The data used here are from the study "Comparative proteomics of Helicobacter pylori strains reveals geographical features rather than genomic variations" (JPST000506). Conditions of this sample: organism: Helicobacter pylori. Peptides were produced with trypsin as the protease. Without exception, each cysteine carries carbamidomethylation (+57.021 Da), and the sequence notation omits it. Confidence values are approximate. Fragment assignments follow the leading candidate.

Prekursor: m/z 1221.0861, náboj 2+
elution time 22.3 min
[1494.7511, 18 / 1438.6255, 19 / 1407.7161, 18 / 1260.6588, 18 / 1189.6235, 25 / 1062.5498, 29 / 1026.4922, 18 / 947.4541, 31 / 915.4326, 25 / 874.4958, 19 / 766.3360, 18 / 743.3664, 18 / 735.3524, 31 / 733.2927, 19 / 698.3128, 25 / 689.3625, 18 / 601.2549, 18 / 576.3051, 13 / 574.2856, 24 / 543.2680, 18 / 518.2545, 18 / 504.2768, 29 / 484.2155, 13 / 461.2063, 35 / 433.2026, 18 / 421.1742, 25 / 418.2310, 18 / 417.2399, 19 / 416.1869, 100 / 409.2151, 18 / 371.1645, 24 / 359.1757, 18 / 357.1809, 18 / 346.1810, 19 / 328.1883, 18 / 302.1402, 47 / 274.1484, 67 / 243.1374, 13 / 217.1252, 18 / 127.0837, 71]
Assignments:
  417.2399 y4
  504.2768 y5
  689.3625 y7
  743.3664 y8-17
  1189.6235 y12
  1260.6588 y13
  1407.7161 y14
Top hit: NFNPFKDNGFAQGMLANASAQAK
Probability: 60%
Alternative assignments: nothing close